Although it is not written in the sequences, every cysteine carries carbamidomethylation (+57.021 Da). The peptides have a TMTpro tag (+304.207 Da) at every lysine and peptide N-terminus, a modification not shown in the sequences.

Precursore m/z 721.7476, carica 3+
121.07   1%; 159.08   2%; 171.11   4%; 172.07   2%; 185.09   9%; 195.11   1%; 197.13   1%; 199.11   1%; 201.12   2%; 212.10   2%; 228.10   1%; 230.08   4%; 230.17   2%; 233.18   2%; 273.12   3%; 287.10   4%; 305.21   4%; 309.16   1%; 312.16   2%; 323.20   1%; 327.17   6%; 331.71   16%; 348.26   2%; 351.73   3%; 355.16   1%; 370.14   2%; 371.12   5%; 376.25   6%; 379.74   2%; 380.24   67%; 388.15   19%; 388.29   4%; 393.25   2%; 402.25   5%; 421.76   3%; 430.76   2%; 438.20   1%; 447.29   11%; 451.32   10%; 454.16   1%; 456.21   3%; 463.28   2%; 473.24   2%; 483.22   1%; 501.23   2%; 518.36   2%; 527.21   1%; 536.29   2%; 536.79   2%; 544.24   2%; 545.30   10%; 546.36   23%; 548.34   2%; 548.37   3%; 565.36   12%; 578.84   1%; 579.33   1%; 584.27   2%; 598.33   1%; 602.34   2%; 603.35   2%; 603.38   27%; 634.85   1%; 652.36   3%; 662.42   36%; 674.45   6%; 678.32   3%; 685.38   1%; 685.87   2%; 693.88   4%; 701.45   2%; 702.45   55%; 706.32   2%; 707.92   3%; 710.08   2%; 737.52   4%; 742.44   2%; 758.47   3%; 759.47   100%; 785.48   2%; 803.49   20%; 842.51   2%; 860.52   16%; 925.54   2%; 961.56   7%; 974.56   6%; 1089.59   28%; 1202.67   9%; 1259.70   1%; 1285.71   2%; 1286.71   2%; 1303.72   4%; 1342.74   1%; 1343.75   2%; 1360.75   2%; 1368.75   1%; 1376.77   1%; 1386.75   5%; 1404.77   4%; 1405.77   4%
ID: AAVGVTGNDITTPPNK
Est. probability: 99%
Modifications: only the fixed ones
Chemical formula: C82[13C]14H161N21[15N]4O30
Calculated mass: 2162.2192 Da
Error: +0.8 ppm
Intensity explained: 82%
Bond coverage: 15 of 15
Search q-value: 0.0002
Residues the ladder does not order: none
What each peak is:
* 159.08 = int TG
* 171.11 = int AV
* 172.07 = int GN
* 195.11 = int PP
* 199.11 = int TP
* 201.12 = int VT
* 212.10 = int PN
* 230.08 = int ND
* 273.12 = int TGN
* 287.10 = int GND
* 305.21 = cleaved tag
* 309.16 = int PPN
* 323.20 = y3-NH3^2
* 331.71 = y3^2
* 348.26 = a1
* 376.25 = b1
* 380.24 = y4^2
* 388.15 = int TGND
* 421.76 = y5-H2O^2
* 430.76 = y5^2
* 447.29 = b2
* 451.32 = y1
* 518.36 = a3
* 546.36 = b3
* 548.34 = y2-NH3
* 565.36 = y2
* 603.38 = b4
* 652.36 = y9^2
* 662.42 = y3
* 674.45 = a5
* 702.45 = b5
* 742.44 = y4-NH3
* 759.47 = y4
* 785.48 = b6-H2O
* 803.49 = b6
* 842.51 = b7-H2O
* 860.52 = b7
* 961.56 = y6
* 974.56 = b8
* 1089.59 = b9
* 1202.67 = b10
* 1285.71 = b11-H2O
* 1286.71 = b11-H2O 13C
* 1303.72 = b11
* 1342.74 = y10-H2O
* 1343.75 = y10-H2O 13C
* 1360.75 = y10
* 1376.77 = a12
* 1386.75 = b12-H2O
* 1404.77 = b12
* 1405.77 = b12 13C

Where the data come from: Sample: Mus musculus. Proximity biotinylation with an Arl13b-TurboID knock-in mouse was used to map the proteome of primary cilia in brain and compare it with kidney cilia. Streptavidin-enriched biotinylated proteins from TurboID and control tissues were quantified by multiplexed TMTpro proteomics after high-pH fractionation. Proteins were subjected to digestion with trypsin. Ion dissociation was performed by HCD.